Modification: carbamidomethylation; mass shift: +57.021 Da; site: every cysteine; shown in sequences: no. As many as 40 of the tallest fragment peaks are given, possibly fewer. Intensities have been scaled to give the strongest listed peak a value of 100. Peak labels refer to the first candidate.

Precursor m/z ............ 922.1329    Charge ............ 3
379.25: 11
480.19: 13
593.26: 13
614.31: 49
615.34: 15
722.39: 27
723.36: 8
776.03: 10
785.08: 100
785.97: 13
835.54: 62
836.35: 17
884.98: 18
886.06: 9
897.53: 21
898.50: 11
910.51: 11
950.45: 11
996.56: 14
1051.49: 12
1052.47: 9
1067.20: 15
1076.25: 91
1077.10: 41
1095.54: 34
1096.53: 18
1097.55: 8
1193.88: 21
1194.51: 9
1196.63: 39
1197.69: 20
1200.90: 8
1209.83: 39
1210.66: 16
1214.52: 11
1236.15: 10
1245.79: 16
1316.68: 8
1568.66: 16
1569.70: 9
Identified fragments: 379.25 y3, 480.19 y4, 593.26 y5, 614.31 b6, 615.34 b6+i, 722.39 y6, 723.36 y6+i, 776.03 b16²⁺ or y14-H2O²⁺, 785.08 y14²⁺, 835.54 y15²⁺ or y7, 884.98 y16²⁺, 897.53 b9, 898.50 b9+i, 950.45 y8, 996.56 b10, 1051.49 y9, 1052.47 y9+i, 1067.20 y20-H2O²⁺, 1076.25 y20²⁺, 1095.54 b11, 1096.53 b11+i, 1193.88 b23²⁺, 1196.63 b12, 1197.69 b12+i, 1209.83 y23²⁺, 1214.52 y10, 1236.15 y24-H2O²⁺, 1568.66 y14, 1569.70 y14+i
Suggested sequence: FQAPAVPSVVVTPGAEYTDIELTGM(ox)R
Estimated confidence: 99%
Other contenders: none in contention
Mods: oxidation on M25
Formula: C123H194N30O40S
Theoretical neutral mass: 2763.3789 Da
Mass error: -0.7 ppm
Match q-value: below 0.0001
Precursor neutral mass: 2763.377 Da
Stretches of unproven order: F1-A3, P4-V6, P7-V9, P13-E16, D19-I20, G24-R26

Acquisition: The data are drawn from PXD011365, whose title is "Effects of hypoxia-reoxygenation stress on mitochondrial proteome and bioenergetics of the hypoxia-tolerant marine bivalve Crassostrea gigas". The sample material stems from Magallana gigas. The sample: material: gill mitochondria; extract: phosphoprotein-enriched mitochondrial proteins. The peptides result from digestion with trypsin. Fragments were measured at unit resolution, so match them within 0.5 m/z.